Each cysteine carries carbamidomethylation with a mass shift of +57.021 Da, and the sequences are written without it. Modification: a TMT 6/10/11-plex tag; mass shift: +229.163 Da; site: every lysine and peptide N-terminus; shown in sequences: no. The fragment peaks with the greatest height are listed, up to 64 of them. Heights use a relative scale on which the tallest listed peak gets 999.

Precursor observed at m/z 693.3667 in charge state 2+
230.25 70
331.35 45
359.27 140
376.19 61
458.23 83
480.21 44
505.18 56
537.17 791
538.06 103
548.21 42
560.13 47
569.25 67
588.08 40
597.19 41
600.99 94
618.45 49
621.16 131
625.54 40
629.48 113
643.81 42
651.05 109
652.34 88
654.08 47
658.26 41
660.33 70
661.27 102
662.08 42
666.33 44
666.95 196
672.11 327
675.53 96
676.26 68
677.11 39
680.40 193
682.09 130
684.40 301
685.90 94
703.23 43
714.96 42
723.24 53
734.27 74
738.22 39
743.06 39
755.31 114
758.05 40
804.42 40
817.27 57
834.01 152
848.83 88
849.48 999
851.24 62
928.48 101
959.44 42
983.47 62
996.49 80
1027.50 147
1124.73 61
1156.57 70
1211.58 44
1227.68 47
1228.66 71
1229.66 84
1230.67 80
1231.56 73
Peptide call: EVYLDFQSR
Est. probability: 99%
Also possible: none
PTMs: only the fixed ones | Elemental formula: C60[13C]4H97N14[15N]O19 | Calculated mass: 1384.7190 Da | Mass error: -0.1 ppm | Bonds covered: 6 of 8 | Protein's organism: Paratrimastix pyriformis | Precursor neutral mass: 1384.719 Da | Residues whose order the peaks leave open: Y3-L4, Q7-S8
Marked peaks: 537.17 (y4), 652.34 (y5), 928.48 (y7), 1027.50 (y8), 359.27 (b1), 458.23 (b2), 734.27 (b4), 849.48 (b5), 996.49 (b6), 1211.58 (b8), 331.35 (a1), 684.40 (p-18(2+)), 538.06 (y4+i)

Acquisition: The sample analysed here came from Paratrimastix pyriformis. The sample: material: cells; tmt channels: differential centrifugation subcellular fractions (LOPIT). Protein cleavage by trypsin. Fragmentation: CID; instrument: Orbitrap Fusion. Low-resolution MS/MS; allow 0.5 m/z on fragment masses.